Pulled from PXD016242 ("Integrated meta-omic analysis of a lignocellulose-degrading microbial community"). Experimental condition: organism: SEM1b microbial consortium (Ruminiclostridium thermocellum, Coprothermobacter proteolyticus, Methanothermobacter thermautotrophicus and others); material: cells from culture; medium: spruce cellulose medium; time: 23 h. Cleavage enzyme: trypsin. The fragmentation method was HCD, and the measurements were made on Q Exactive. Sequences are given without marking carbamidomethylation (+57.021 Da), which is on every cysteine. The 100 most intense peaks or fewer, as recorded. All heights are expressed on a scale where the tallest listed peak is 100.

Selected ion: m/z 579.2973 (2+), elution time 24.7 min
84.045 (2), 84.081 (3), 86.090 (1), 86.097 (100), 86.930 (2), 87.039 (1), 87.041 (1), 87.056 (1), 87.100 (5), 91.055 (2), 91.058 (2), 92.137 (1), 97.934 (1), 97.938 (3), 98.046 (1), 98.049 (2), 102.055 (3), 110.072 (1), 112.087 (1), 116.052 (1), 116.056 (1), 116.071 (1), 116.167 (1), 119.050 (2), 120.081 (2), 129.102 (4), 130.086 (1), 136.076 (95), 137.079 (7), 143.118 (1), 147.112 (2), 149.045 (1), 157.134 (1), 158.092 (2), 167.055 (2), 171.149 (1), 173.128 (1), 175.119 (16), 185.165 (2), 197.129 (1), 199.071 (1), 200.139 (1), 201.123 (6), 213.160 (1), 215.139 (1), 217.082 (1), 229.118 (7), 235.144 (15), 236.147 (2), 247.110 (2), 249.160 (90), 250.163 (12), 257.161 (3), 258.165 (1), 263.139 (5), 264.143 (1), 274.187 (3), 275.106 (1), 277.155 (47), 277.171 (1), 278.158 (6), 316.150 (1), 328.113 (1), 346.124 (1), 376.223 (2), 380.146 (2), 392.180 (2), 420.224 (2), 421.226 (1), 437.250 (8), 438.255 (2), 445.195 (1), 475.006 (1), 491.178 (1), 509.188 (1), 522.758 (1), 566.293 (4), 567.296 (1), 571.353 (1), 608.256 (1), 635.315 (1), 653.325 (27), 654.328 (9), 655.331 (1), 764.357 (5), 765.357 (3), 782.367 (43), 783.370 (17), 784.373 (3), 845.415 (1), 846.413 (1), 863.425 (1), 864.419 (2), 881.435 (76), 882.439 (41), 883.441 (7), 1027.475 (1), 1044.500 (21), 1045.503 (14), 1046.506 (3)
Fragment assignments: 175.119 -> y1 +R; 274.187 -> y2 +V; 437.250 -> y3 +Y; 566.293 -> y4 +E; 653.325 -> y5 +S; 782.367 -> y6 +E; 881.435 -> y7 +V; 1044.500 -> y8 +Y; 522.758 -> y8^2+; 277.155 -> b2 +IY; 376.223 -> b3 +V; 158.092 -> y1-NH3; 257.161 -> y2-NH3; 420.224 -> y3-NH3; 635.315 -> y5-H2O; 764.357 -> y6-H2O; 863.425 -> y7-H2O; 1027.475 -> y8-NH3; 249.160 -> a2; 199.071 -> int ES-H2O; 201.123 -> int VE-CO; 217.082 -> int ES; 229.118 -> int VE; 235.144 -> int YV-CO; 263.139 -> int YV; 316.150 -> int VES; 328.113 -> int ESE-H2O; 346.124 -> int ESE; 380.146 -> int SEY; 392.180 -> int YVE; 445.195 -> int VESE; 509.188 -> int ESEY; 84.045 -> immonium E-H2O; 86.097 -> immonium L/I; 102.055 -> immonium E; 112.087 -> immonium R-NH3; 136.076 -> immonium Y; 137.079 -> immonium Y isotope; 236.147 -> int YV-CO isotope; 250.163 -> a2 isotope; 258.165 -> y2-NH3 isotope; 264.143 -> int YV isotope; 278.158 -> b2 isotope; 421.226 -> y3-NH3 isotope; 438.255 -> y3 isotope; 567.296 -> y4 isotope; 654.328 -> y5 isotope; 655.331 -> y5 2nd isotope; 765.357 -> y6-H2O isotope; 783.370 -> y6 isotope; 784.373 -> y6 2nd isotope; 882.439 -> y7 isotope; 883.441 -> y7 2nd isotope; 1045.503 -> y8 isotope; 1046.506 -> y8 2nd isotope
Plausible peptides:
#1 IYVESEYVR	very strong, 99%
Intensity explained: 92%
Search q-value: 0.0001
Protein: Branched-chain-amino-acid aminotransferase (Cthe_0856, A3DDR1)
Organism: Acetivibrio thermocellus
Order taken from the database: none